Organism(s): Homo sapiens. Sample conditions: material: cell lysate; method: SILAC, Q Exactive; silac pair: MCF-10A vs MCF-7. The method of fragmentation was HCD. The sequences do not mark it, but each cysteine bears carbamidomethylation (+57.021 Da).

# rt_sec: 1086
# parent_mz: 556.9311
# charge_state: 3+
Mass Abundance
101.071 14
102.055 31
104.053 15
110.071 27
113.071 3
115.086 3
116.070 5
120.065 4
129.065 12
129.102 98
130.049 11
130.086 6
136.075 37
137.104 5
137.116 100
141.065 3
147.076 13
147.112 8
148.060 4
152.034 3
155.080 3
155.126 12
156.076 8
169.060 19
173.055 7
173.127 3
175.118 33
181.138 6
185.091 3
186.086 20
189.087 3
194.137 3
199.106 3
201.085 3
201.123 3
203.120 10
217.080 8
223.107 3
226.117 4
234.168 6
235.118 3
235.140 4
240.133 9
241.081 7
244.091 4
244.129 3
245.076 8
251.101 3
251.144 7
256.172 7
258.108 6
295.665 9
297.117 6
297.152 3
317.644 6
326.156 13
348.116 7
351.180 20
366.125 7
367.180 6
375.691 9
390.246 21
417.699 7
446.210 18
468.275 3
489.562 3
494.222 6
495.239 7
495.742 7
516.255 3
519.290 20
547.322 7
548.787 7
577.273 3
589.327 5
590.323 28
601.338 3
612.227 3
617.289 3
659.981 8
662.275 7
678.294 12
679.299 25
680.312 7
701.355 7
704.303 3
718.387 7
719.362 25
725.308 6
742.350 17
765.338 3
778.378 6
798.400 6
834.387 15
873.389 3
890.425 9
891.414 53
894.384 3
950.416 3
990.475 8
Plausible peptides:
* GQKDSYVGDEAQ(+0.98)SKR (confidence 99%)
Formula: C68H109N21O28 | Mass error: -2.2 ppm | Share of listed intensity explained: 46%
Explained peaks: Imm-Q at 101.07, Imm-E at 102.06, Imm-Y at 136.08, b2-NH3 at 169.06, y1 at 175.12, b2 at 186.09, y4-H2O(2+) at 251.14, y5(2+) at 295.67, b3-NH3 at 297.15, internal DSY-H2O at 348.12, y6-H2O(2+) at 351.18, internal DSY at 366.13, y3 at 390.25, y7(2+) at 417.70, y8(2+) at 446.21, internal KDSY at 494.22, y13(3+) at 495.24, y9(2+) at 495.74, y4 at 519.29, y10(2+) at 577.27, y5 at 590.32, b6-NH3 at 662.28, y12(2+) at 678.29, b6 at 679.30, y6-H2O at 701.36, y6 at 719.36, y13(2+) at 742.35, b7 at 778.38, y7 at 834.39, y8-H2O at 873.39, y8 at 891.41, b9 at 950.42, y9 at 990.48